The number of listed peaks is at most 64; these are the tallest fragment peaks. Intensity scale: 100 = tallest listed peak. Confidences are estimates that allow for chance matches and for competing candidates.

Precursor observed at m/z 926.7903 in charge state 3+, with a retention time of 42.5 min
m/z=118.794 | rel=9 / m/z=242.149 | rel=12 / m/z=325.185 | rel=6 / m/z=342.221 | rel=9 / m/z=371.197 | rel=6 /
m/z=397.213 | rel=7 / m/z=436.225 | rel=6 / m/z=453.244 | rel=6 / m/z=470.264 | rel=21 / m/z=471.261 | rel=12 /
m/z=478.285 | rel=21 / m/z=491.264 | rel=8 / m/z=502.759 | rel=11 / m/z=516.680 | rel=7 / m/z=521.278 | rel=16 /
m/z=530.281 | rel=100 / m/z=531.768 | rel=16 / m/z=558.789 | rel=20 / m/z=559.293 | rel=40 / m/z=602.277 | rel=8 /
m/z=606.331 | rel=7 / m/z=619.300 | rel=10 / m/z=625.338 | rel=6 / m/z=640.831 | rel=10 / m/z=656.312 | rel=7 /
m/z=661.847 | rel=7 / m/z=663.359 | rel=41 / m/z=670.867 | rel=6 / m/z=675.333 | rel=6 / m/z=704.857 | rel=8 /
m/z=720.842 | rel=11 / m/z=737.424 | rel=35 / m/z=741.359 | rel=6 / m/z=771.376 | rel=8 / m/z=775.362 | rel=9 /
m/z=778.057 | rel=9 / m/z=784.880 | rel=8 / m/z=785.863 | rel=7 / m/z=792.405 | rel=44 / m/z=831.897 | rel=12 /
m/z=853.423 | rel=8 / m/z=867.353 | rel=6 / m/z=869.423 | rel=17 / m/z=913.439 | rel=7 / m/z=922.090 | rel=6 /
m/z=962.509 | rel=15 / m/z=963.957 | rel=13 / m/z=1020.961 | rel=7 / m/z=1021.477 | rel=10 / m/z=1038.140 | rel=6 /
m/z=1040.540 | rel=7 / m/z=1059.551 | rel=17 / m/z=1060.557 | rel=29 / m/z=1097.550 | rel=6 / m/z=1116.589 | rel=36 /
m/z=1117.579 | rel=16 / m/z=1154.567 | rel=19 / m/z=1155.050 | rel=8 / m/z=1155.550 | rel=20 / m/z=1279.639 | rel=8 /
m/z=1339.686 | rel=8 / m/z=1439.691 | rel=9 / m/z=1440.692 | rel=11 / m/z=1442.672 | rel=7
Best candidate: LQVEPAVDTSGIQC[+57.0215]YGPGIEGQGVFR via the M+1 peak
Certainty: tentative, 55%
Alternative assignments: LQVEPAVDTSGIQ[+0.9840]C[+57.0215]YGPGIEGQGVFR - speculative, 30%
Deamidation and a 13C precursor both add about 1 Da.
Observed mass: 2777.349 Da (M+1 peak)
Marked peaks (best match):
* 242.149 = b2
* 325.185 = int(GPGI)
* 453.244 = y8++
* 470.264 = b4
* 478.285 = y4
* 521.278 = y10-H2O++
* 530.281 = y10++
* 558.789 = y11++
* 559.293 = y11++ M+1
* 606.331 = y5
* 663.359 = y6
* 737.424 = b7
* 775.362 = y7-NH3
* 792.405 = y7
* 831.897 = y15-H2O++
* 869.423 = y16++
* 962.509 = y9
* 1020.961 = y19++
* 1040.540 = b10
* 1059.551 = y10
* 1060.557 = y10 M+1
* 1097.550 = b11
* 1116.589 = y11
* 1154.567 = y22++
* 1279.639 = y12
* 1439.691 = y13
* 1440.692 = y13 M+1

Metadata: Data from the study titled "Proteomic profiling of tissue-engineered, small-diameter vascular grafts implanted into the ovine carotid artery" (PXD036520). The sample is from Ovis aries. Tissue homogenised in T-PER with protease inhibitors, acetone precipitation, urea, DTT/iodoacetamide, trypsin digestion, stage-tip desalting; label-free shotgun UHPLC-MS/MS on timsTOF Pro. Proteolysis: trypsin. The experiment used timsTOF Pro as its mass spectrometer.